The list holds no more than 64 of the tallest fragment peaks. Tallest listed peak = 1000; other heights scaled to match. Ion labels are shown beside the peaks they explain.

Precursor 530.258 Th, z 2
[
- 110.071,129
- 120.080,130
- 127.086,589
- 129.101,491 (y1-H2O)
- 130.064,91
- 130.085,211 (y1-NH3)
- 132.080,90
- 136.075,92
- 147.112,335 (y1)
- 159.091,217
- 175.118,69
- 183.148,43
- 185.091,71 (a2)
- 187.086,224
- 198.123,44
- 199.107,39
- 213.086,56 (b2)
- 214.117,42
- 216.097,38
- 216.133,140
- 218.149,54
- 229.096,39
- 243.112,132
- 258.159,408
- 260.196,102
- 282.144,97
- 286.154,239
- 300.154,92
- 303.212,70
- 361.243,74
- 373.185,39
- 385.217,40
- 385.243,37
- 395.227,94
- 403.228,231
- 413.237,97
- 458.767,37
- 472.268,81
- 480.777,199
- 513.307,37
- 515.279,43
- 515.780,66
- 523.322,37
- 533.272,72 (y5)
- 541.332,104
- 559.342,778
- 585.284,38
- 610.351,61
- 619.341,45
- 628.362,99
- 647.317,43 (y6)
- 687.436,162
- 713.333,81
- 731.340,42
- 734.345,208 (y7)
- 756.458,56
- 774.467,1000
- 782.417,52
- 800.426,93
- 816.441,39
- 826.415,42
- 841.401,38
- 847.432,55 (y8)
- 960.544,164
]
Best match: DPISNPMGTK (90%)
Chemical formula: C44H74N12O16S; Calculated mass: 1058.5066 Da; Share of listed intensity explained: 18%; Cleavages seen: 5 of 9; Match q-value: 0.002; Organism: Flavobacterium johnsoniae; Precursor neutral mass: 1058.501 Da; Residues whose order the peaks leave open: D1-P2, P6-T9

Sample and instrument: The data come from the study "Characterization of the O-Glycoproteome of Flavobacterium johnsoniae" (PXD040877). This one is from Flavobacterium johnsoniae UW101. Sample conditions: strain: UW101; material: soluble fraction; extract: SDS-PAGE gel bands, trypsin digest. Protein cleavage by trypsin. What were the spectra measured on? Orbitrap Fusion Lumos.